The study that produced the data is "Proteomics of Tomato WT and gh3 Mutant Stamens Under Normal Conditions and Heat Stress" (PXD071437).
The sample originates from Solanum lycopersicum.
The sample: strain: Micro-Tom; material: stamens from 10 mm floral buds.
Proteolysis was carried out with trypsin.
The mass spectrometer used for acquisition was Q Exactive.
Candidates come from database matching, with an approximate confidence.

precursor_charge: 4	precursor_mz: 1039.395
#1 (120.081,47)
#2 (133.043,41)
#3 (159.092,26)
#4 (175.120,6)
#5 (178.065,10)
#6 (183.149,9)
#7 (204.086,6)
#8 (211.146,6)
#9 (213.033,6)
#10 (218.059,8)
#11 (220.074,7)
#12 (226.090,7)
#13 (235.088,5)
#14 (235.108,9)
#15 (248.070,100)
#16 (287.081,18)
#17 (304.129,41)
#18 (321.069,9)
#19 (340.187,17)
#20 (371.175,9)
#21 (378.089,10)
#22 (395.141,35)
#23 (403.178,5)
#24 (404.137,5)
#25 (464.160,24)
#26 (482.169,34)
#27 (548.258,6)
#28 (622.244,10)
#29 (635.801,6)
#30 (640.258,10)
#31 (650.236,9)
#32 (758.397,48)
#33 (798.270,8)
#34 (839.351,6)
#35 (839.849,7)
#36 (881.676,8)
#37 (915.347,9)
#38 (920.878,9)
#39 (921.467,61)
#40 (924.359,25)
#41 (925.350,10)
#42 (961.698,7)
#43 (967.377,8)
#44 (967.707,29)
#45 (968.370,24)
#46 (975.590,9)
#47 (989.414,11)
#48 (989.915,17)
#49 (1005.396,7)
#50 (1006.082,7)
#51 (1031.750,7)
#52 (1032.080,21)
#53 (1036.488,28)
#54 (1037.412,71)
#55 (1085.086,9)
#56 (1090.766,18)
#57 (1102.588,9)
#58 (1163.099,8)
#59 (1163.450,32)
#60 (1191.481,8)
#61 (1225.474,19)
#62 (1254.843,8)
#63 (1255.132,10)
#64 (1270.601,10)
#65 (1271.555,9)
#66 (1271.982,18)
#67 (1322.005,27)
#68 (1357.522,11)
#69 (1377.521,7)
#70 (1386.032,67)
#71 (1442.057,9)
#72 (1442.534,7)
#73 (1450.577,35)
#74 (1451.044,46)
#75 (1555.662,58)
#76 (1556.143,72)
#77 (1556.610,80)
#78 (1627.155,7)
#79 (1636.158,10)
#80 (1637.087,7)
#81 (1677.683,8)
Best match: SC(+57.02)FSWGC(+57.02)C(+57.02)PLEGATC(+57.02)C(+57.02)EDHYSC(+57.02)C(+57.02)PHDYPIC(+57.02)NVR (prob. 99%)
PTMs: carbamidomethylation on C2, carbamidomethylation on C7, carbamidomethylation on C8, carbamidomethylation on C15, carbamidomethylation on C16, carbamidomethylation on C22, carbamidomethylation on C23 and carbamidomethylation on C30
Theoretical neutral mass: 4153.5497 Da
Explained intensity: 59%
Backbone bonds with an ion: 20 of 32
Neutral mass: 4153.551 Da
Explained peaks: immonium F = 120.081, immonium C(cam) = 133.043, immonium W = 159.092, y1 = 175.120, internal PL-CO = 183.149, internal PL = 211.146, internal GC(+57.02) = 218.059, a2 = 220.074, internal FS = 235.108, b2 = 248.070, internal C(+57.02)C(+57.02) = 321.069, internal PLE = 340.187, internal C(+57.02)PL = 371.175, internal GC(+57.02)C(+57.02) = 378.089, b3 = 395.141, internal WGC(+57.02) = 404.137, b4-H2O = 464.160, b4 = 482.169, y4 = 548.258, y10(2+) = 635.801, b5-H2O = 650.236, y6 = 758.397, y13(2+) = 839.351, y13(2+) M+1 = 839.849, y20(3+) = 881.676, y14(2+) = 920.878, y7 = 921.467, y22(3+) = 924.359, y23(3+) = 967.377, y15(2+) = 989.414, y15(2+) M+1 = 989.915, y8 = 1036.488, y25(3+) = 1037.412, y26(3+) = 1090.766, y28(3+) = 1163.099, y18(2+) = 1191.481, y10 = 1270.601, y20(2+) = 1322.005, y21(2+) = 1357.522, y22-NH3(2+) = 1377.521, y22(2+) = 1386.032, y23-NH3(2+) = 1442.057, y23(2+) = 1450.577, y13 = 1677.683